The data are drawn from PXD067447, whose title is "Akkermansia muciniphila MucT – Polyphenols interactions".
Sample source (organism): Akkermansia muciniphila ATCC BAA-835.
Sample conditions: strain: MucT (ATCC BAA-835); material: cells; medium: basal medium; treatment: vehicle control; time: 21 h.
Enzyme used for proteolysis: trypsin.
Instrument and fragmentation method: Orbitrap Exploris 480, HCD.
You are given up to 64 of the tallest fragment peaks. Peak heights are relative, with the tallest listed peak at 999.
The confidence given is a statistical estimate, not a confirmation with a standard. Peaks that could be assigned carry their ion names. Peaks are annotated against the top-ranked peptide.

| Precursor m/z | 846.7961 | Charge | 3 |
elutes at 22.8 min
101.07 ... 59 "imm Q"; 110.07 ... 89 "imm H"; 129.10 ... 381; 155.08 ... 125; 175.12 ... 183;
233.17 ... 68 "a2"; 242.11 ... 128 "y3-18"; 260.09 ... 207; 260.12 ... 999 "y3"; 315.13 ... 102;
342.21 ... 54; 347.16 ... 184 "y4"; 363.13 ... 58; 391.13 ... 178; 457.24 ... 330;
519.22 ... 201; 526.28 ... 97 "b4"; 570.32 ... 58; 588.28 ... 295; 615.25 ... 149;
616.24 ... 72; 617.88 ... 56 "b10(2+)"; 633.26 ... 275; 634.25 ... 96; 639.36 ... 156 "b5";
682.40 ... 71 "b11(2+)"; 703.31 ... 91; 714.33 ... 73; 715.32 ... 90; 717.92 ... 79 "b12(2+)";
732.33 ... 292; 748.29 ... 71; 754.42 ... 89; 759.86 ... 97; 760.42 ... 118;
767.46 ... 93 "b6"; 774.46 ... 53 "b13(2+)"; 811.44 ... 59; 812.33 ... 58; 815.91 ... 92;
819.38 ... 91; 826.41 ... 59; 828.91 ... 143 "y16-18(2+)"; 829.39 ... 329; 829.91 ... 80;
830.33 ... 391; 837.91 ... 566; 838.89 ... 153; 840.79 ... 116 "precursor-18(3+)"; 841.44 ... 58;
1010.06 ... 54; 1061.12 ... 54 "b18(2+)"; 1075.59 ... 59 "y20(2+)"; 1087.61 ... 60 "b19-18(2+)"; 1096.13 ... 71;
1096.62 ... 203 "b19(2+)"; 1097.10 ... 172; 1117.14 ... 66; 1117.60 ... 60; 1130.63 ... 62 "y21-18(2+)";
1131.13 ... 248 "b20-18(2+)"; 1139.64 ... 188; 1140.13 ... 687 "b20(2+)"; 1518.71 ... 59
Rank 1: LFQHLKPQ(deam)LKEALQKESTASPGS (more likely than not, 80%); other (less likely, 20%)